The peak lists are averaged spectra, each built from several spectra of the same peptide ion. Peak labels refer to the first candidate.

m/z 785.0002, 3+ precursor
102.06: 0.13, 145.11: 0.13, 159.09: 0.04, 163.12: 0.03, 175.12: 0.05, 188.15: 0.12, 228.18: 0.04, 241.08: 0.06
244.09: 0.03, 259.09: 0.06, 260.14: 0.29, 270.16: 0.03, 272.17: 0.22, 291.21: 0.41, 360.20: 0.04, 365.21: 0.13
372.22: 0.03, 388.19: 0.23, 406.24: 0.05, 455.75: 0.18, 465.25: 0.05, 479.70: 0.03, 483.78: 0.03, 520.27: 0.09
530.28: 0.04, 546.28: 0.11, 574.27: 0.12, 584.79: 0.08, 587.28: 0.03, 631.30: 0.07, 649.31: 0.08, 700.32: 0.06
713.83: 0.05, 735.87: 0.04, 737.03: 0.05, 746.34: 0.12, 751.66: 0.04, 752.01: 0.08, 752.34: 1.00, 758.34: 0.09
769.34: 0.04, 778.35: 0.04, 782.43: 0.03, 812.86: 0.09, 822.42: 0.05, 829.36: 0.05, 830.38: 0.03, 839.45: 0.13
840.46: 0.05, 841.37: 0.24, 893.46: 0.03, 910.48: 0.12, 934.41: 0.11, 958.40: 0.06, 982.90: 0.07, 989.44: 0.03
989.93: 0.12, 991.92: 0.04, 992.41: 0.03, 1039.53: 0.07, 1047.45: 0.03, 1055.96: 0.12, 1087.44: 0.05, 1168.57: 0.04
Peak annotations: y1 (291.21), y2 (406.24), y5 (782.43), y6 (839.45), y7 (910.48), y7++ (455.75), y8 (1039.53), y8++ (520.27), y9 (1168.57), y9++ (584.79), y10++ (649.31), y11++ (713.83), y12++ (778.35), b1 (260.14), b2 (388.19), b3 (574.27), b4 (631.30), y6-NH3 (822.42), y7-NH3 (893.46), y12-H2O++ (769.34), y13-H3PO4++ (812.86), y14-H3PO4++ (841.37), y15-H3PO4++ (934.41), b5-H3PO4 (700.32), b6-H3PO4 (829.36), b7-H3PO4 (958.40), b8-H3PO4 (1087.44), b16-H3PO4++ (982.90), a2 (360.20), a3 (546.28), precursor-H3PO4+++ (752.34), internal EE-H2O (241.08), internal EE (259.09), imm. E (102.06), imm. W (159.09), cleaved tag (145.11), y6 M+1 (840.46)
Peptide: (itraq4)-DQWGS(ph)EEEEEAGGYRDK(itraq4)
Match confidence: 99%
Runners-up: none close
Monoisotopic mass: 2351.9787 Da | Explained intensity: 73% | Protein match: Cdc42 effector protein 4 (Cdc42ep4, Q9JM96) | Order taken from the database: G13-R15

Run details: The sample was sourced from Mus musculus. MS/MS fragmentation: HCD.